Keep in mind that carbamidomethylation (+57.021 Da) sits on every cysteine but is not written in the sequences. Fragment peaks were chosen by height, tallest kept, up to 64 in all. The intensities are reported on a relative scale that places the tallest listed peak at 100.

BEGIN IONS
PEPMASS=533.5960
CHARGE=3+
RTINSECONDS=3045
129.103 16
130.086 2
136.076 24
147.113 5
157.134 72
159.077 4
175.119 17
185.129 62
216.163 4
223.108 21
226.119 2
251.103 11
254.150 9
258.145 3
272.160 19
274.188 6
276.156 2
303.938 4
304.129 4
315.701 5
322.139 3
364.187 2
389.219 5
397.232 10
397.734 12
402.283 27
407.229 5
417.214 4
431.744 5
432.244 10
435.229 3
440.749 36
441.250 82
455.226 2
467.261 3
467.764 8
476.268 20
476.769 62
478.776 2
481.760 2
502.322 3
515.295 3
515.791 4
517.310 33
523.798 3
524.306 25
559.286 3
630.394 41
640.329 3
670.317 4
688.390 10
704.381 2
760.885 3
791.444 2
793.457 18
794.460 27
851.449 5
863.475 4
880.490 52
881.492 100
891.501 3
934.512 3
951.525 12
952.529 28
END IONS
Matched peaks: y1 (175.119); y6 (793.457); y6^2 (397.232); y7 (880.490); y7^2 (440.749); y7-H2O^2 (431.744)
Leading candidate: M(ox)KGEQESHRDPLR
Estimated confidence: 90%
Calculated mass: 1597.7631 Da | Precursor error: +1.9 ppm | Backbone bonds with an ion: 3 of 12 | From protein: SUZ12 polycomb repressive complex 2 subunit (Suz12, F6Z494) | Location: 22-34 | Observed mass: 1597.766 Da

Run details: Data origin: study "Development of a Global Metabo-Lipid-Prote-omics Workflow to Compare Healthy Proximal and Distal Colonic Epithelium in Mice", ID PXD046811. The biological source of the sample is Mus musculus. Conditions of this sample: genotype: wild type; health: healthy. The digesting enzyme was trypsin. Instrument = Q Exactive HF-X; fragmentation = HCD.